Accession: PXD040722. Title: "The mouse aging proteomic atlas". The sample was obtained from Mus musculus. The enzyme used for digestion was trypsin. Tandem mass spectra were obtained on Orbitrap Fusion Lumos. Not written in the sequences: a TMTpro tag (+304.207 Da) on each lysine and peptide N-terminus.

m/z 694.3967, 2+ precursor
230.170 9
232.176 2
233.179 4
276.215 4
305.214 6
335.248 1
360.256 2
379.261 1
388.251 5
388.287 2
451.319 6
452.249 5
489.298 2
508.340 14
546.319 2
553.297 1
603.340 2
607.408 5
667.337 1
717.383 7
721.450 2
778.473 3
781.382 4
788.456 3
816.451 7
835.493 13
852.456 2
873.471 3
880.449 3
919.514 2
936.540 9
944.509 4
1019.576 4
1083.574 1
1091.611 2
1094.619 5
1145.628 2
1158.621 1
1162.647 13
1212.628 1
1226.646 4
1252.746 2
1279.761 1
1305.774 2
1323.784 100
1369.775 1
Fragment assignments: 451.319 -> y1 | 508.340 -> y2 | 607.408 -> y3 | 721.450 -> y4 | 778.473 -> y5 | 835.493 -> y6 | 936.540 -> y7 | 452.249 -> b1 | 553.297 -> b2 | 667.337 -> b4 | 781.382 -> b5 | 880.449 -> b6 | 919.514 -> y7-NH3 | 489.298 -> b2-CH4SO | 546.319 -> b3-CH4SO | 603.340 -> b4-CH4SO | 717.383 -> b5-CH4SO | 816.451 -> b6-CH4SO | 873.471 -> b7-CH4SO | 852.456 -> a6 | 305.214 -> intact tag
Match: M[Oxidation]TGGNVGK, 99%
Modifications: oxidation on M1 | Chemical formula: C46[13C]14H104N12[15N]4O18S | Mass error: +0.2 ppm | Share of listed intensity explained: 36% | Protein: Prostaglandin reductase 2 (Ptgr2, Q8VDQ1) | Protein's organism: Mus musculus | Observed mass: 1386.779 Da | Peptide ends: one end was not made by the enzyme